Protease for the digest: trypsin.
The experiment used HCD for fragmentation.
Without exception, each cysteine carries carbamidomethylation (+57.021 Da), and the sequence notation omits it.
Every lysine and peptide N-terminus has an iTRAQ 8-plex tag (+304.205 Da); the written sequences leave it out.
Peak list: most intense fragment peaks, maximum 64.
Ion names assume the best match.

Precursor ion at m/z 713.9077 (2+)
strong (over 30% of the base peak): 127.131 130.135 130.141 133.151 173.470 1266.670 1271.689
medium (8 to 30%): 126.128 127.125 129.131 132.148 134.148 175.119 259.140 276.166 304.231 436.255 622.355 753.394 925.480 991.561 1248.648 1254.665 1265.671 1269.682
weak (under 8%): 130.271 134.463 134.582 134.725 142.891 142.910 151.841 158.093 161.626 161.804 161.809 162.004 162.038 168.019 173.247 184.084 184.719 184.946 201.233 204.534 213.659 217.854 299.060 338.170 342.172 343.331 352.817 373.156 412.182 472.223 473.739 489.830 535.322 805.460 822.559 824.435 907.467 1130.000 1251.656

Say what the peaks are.
158.093 [y1-NH3], 175.119 [y1], 259.140 [y2-NH3], 276.166 [y2], 436.255 [b1], 535.322 [b2], 622.355 [b3], 753.394 [b4], 805.460 [y7], 824.435 [b5], 907.467 [b6-H2O], 925.480 [b6], 991.561 [y9]

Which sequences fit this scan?
MVSMATLITR - 99%